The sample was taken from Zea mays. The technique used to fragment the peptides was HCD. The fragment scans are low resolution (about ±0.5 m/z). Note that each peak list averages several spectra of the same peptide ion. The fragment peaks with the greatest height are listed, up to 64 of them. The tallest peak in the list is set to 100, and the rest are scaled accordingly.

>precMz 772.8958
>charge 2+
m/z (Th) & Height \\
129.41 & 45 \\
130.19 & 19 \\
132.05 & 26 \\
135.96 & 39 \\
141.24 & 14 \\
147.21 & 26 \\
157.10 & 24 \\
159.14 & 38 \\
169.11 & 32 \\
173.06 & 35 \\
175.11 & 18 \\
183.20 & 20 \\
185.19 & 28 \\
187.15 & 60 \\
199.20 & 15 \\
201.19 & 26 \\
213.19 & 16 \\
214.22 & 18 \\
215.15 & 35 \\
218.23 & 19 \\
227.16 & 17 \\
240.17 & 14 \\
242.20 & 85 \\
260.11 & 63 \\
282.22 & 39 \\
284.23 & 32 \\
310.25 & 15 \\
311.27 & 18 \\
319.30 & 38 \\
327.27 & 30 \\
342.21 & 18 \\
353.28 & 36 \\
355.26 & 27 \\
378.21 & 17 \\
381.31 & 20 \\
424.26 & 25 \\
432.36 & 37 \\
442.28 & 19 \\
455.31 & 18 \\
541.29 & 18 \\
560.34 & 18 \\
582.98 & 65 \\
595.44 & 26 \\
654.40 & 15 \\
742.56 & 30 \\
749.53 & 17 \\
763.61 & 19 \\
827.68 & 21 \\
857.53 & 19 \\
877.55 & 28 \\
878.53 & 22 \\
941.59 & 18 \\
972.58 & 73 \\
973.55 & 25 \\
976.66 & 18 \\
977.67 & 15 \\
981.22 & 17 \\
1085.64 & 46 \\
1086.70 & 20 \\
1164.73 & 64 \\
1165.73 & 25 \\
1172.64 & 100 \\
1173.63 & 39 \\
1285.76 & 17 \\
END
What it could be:
  SATLSIDDFYLTAK - 99%
Molecular formula: C70H109N15O24
Calculated mass: 1543.7770 Da
Intensity explained: 44%
Peak labels: {"y1": 147.21, "y2": 218.23, "y3": 319.30, "y4": 432.36, "y5": 595.44, "y6": 742.56, "y7": 857.53, "y8": 972.58, "y9": 1085.64, "y10": 1172.64, "y11": 1285.76, "b2": 159.14, "b3": 260.11, "y2-NH3": 201.19, "b2-H2O": 141.24, "b3-H2O": 242.20, "b4-H2O": 355.26, "b5-H2O": 442.28, "Y immonium": 135.96, "y8 isotope": 973.55, "y9 isotope": 1086.70, "y10 isotope": 1173.63}